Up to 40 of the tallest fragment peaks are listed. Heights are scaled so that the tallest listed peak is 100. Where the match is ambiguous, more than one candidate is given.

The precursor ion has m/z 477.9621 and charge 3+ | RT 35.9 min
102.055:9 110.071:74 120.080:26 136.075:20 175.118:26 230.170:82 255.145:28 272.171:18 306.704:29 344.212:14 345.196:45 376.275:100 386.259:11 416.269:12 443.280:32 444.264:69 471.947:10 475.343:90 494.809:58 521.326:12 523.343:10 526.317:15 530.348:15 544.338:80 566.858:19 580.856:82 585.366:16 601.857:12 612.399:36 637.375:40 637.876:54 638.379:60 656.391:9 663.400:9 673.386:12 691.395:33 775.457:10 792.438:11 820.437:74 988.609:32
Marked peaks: y1 +R at 175.118 | y2 +P at 272.171 | y6 at 988.609 | y6^2+ at 494.809 | y7^2+ +V at 544.338 | b1 +(tmt)-D at 345.196 | b2 +V at 444.264 | b6^2+ at 580.856 | y2-NH3 at 255.145 | y3-NH3 at 612.399 | y3-NH3^2+ at 306.704 | y4-NH3 at 775.457 | a2 at 416.269 | immonium Y at 136.075 | cleaved tag at 230.170
Possible peptides:
  (tmt)-DVPVYK(tmt)PR 99%
Mods: a TMT 6/10/11-plex tag on the N-terminus and a TMT 6/10/11-plex tag on K6; Error: -0.5 ppm; Cleavages seen: 4 of 7; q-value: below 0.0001; Protein: Choline dehydrogenase (CHDH, A0ABI7ZAN6); Order not shown by the fragments: P3-K6

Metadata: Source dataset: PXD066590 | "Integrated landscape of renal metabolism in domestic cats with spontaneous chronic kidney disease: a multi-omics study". The material is from Felis catus. Proteolysis was carried out with trypsin. For these measurements the instrument was Orbitrap Fusion Lumos.